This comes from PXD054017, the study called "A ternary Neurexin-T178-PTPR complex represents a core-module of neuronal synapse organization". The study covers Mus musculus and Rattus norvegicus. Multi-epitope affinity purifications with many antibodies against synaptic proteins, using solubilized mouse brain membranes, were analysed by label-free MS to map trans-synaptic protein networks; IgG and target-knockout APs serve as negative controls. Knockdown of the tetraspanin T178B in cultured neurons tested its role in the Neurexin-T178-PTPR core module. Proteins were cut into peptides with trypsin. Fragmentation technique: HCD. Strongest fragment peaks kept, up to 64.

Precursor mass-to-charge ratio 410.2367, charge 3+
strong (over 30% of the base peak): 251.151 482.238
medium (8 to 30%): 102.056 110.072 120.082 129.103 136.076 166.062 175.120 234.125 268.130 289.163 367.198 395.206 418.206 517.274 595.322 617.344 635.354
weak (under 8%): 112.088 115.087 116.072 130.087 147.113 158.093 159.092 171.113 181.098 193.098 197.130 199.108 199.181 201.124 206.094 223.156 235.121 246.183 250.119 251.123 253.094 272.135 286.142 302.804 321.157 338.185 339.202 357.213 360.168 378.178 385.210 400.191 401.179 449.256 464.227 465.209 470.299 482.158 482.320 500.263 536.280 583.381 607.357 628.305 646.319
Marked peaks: 175.120: y1, 289.163: y2, 418.206: y3, 517.274: y4, 646.319: y5, 470.299: b4, 583.381: b5, 158.093: y1-NH3, 272.135: y2-NH3, 400.191: y3-H2O, 401.179: y3-NH3, 628.305: y5-H2O, 102.056: imm(E), 112.088: imm(R-NH3)
Peptide: KIVELEVENR
Assignment confidence: 0.99
Other possibilities: none
Modified residues: none; Elemental formula: C53H93N15O18; Cleavages seen: 6 of 9; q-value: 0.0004; Neutral mass: 1227.688 Da; Residues the ladder does not order: K1-E4
Apparently also in the isolation window: IHPTSVISGYR (3+), giving 251.151: b2, 338.185: y2, 395.206: y3, 449.256: b4, 482.238: y4, 595.322: y5, 635.354: b6